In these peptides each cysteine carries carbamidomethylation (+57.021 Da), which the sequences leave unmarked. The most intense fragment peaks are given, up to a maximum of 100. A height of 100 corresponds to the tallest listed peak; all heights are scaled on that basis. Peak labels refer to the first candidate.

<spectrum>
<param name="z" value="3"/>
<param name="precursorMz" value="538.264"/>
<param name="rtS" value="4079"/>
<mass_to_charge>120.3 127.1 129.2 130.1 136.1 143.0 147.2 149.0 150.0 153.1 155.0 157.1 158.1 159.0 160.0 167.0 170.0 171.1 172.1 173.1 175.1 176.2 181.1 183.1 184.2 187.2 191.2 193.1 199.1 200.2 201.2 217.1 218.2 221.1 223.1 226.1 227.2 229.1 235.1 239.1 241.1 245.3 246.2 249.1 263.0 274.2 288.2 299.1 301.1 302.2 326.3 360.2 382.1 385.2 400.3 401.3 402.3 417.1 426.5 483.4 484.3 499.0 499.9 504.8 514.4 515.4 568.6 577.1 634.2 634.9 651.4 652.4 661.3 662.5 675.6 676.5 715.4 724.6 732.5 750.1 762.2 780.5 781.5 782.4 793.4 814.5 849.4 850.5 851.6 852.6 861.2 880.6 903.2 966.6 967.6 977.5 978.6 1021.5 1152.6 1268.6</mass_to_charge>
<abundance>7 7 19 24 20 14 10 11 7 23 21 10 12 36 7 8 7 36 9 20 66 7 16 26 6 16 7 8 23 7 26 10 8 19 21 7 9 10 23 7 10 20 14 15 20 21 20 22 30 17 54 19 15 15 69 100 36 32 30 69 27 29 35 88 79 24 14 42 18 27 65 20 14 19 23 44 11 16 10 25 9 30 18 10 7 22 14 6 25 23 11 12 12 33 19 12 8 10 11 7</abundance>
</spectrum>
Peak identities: y1-17 158.1; W immonium 159.0; a2 171.1; y1 175.1; b2-18 181.1; b2 199.1; y3^2+ 201.2; y2 288.2; y5^2+ 326.3; y3 401.3; y3 13C 402.3; b7^2+ 417.1; y7^2+ 426.5; y12^3+ 504.8; y4 514.4; y4 13C 515.4; y9^2+ 577.1; y5 651.4; y5 13C 652.4; b6 762.2; y6 780.5; y6 13C 781.5; y7 851.6; y8 966.6; y8 13C 967.6; y9 1152.6
Proposed sequence: TPM[+15.9949]DWDAEHILLR, high
Theoretical neutral mass: 1611.7715 Da
Explained intensity: 44%
Bond coverage: 11 of 12
Species: Mycolicibacterium smegmatis
Precursor neutral mass: 1611.770 Da
Order taken from the database: M3-D4

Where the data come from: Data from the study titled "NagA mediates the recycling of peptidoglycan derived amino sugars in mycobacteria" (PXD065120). Organism(s): Mycolicibacterium smegmatis. The sample: material: whole cells; medium: Middlebrook 7H9; time: mid-exponential phase (OD600 0.8); genotype: wild type. Digest: trypsin. The mass spectrometer used for acquisition was Orbitrap Fusion. Fragment tolerance: 0.5 m/z.